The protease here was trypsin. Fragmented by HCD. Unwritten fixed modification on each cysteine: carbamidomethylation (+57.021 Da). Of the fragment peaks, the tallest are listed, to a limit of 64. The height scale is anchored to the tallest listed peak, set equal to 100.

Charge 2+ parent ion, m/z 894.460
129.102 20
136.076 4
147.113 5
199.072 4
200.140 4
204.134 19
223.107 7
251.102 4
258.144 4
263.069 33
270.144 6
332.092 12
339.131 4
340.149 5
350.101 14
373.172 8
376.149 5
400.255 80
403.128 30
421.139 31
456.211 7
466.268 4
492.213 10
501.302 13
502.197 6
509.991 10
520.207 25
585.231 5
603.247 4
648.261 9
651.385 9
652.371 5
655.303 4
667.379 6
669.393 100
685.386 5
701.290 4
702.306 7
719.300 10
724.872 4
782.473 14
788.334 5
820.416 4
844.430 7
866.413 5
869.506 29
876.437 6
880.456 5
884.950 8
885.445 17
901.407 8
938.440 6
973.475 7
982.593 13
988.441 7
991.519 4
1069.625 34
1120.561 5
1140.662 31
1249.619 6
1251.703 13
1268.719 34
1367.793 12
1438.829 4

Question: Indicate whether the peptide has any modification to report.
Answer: Yes. To be listed: oxidation on M1.

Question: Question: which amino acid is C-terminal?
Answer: K (lysine).

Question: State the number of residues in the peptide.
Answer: Length: 18 residues.

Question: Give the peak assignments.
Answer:
y1+: 147.113
y2+: 204.134
y4+: 400.255
y5+: 501.302
y7+: 669.393
y8+: 782.473
y9+: 869.506
y10+: 982.593
y11+: 1069.625
y12+: 1140.662
y13+: 1268.719
y14+: 1367.793
y15+: 1438.829
b2+: 263.069
b3+: 350.101
b4+: 421.139
b5+: 520.207
b6+: 648.261
b7+: 719.300
y1-H2O+: 129.102
y7-H2O+: 651.385
y7-NH3+: 652.371
y13-NH3+: 1251.703
b2-CH4SO+: 199.072
b3-H2O+: 332.092
b4-H2O+: 403.128
b5-CH4SO+: 456.211
b5-H2O+: 502.197
b7-CH4SO+: 655.303
b7-H2O+: 701.290
b9-H2O+: 901.407
b10-H2O+: 988.441
a5+: 492.213
SAV internal: 258.144
PAT internal: 270.144
DSAV internal: 373.172
PATPV internal: 466.268

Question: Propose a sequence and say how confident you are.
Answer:
1) M[+15.9949]DSAVQASLSLPATPVGK (high)

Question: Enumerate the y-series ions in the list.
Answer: y1, y2, y4, y5, y7, y8, y9, y10, y11, y12, y13, y14 and y15.

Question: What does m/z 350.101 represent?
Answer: At m/z 350.101 the ion is b3+, which denotes the first 3 residues (MDS), charge 1+.

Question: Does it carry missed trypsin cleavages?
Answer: It has none.